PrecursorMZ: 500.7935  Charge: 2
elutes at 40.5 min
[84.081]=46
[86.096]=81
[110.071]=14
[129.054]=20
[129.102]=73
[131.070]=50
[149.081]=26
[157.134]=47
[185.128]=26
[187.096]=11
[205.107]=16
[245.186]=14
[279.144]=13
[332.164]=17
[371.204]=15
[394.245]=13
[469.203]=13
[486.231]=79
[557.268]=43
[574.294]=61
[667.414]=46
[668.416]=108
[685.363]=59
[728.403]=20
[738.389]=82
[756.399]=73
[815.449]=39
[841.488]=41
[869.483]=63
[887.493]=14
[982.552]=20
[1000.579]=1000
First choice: RVDDAKALI - high
Calculated monoisotopic mass: 999.5713 Da
Precursor mass error: +1.2 ppm
Explained intensity: 73%
Bonds covered: 6 of 8
Protein match: Succinate--CoA ligase [ADP-forming] subunit beta, mitochondrial (SUCLA2, Q9P2R7)
Position in protein: 412-420
Species: Homo sapiens
Fragment ions: 84.081 is immonium K-NH3, 86.096 is immonium L/I, 245.186 is y2, 371.204 is b3, 469.203 is b4-NH3, 486.231 is b4, 557.268 is b5, 685.363 is b6, 728.403 is a7, 738.389 is b7-H2O, 756.399 is b7, 841.488 is a8, 869.483 is b8, 1000.579 is precursor

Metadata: The biological material was derived from Homo sapiens. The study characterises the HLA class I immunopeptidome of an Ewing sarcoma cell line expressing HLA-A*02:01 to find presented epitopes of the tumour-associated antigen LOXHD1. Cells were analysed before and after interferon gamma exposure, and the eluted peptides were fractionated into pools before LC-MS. Recorded for this sample: run type: fraction series; strain: SK-N-MC expressing HLA-A*02:01; material: cells; health: Ewing sarcoma; treatment: untreated; extract: HLA class I peptides (bb7.2 immunoprecipitation); fraction: 7. Which protease was used? None; the peptides were measured undigested. Note that the instrument was Orbitrap Fusion.